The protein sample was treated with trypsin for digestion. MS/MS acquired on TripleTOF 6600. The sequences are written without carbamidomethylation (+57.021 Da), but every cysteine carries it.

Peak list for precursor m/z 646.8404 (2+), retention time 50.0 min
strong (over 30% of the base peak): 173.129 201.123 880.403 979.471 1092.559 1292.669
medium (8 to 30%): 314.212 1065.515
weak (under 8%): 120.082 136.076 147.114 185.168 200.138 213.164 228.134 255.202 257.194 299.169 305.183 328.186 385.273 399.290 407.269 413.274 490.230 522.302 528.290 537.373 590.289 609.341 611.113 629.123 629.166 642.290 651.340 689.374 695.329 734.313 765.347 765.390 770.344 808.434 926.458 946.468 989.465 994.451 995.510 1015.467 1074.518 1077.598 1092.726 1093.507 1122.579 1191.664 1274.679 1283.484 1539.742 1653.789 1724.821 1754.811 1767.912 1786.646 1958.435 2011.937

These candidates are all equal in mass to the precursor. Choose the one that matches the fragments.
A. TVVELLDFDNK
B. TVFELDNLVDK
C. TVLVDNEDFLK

Best fit: C

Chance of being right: 0.99
Ion assignments: 120.082 is Imm-F | 147.114 is y1 | 173.129 is a2 | 201.123 is b2 | 314.212 is b3 | 407.269 is y3 | 413.274 is b4 | 522.302 is y4 | 651.340 is y5 | 765.390 is y6 | 880.403 is y7 | 979.471 is y8 | 1015.467 is b9-H2O | 1092.559 is y9